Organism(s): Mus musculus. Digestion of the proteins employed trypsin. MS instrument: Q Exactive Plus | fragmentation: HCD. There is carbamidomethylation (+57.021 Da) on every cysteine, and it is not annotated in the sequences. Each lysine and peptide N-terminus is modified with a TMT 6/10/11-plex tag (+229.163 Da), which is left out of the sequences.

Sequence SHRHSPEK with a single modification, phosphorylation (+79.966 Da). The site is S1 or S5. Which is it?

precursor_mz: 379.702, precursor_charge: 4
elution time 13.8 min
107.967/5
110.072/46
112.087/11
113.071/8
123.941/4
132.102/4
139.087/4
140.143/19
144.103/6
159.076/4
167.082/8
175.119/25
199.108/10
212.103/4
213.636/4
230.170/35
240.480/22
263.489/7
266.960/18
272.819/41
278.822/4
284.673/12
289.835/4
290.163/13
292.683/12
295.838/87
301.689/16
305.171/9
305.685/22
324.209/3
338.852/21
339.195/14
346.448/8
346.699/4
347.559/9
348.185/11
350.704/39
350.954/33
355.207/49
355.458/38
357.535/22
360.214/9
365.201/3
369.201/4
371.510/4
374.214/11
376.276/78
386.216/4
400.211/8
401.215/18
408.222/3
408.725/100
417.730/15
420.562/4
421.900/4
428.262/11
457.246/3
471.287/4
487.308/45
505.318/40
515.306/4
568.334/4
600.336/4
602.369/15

When tested against b3²⁺ at 305.685 and b4²⁺ at 374.214, the placement at S5 holds and the placement at S1 does not. So it is S5: SHRHS[+79.9663]PEK.

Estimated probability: 0.95
Assigned peaks: 408.73 is b5-H3PO4²⁺; 376.28 is y1; 355.21 is precursor-H3PO4⁴⁺; 110.07 is imm(H); 487.31 is y2-H2O; 505.32 is y2; 355.46 is precursor-H3PO4⁴⁺ iso1; 230.17 is whole tag; 305.69 is b3²⁺; 301.69 is y3²⁺; 602.37 is y3; 292.68 is y3-H2O²⁺; 374.21 is b4²⁺; 112.09 is imm(R-NH3); 457.25 is b6-H3PO4²⁺